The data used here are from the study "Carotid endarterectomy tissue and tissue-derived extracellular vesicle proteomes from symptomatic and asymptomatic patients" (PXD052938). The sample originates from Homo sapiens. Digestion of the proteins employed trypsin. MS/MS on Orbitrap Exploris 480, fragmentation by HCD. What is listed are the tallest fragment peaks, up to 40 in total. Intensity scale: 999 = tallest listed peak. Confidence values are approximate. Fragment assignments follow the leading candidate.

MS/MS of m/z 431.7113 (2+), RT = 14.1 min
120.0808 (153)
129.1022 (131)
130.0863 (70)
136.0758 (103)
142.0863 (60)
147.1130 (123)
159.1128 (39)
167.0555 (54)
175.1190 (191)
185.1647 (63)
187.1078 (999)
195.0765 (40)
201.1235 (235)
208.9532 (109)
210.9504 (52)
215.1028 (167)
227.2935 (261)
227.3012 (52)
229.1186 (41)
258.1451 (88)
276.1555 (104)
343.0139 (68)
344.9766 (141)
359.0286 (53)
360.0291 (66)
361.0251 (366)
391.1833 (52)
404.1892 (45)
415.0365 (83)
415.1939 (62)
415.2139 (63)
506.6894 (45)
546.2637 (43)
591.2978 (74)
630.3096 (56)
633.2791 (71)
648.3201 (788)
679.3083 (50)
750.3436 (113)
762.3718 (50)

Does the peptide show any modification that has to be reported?
No, none.

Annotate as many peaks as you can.
147.1130 y1; 276.1555 y2; 391.1833 y3; 591.2978 y5; 648.3201 y6; 215.1028 b2; 129.1022 y1-H2O; 130.0863 y1-NH3; 258.1451 y2-H2O; 630.3096 y6-H2O; 187.1078 a2; 201.1235 int(SL); 229.1186 int(LD)

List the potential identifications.
DVGSLDEK
Probability correct: 0.99

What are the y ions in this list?
y1, y2, y3, y5 and y6.

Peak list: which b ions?
b2.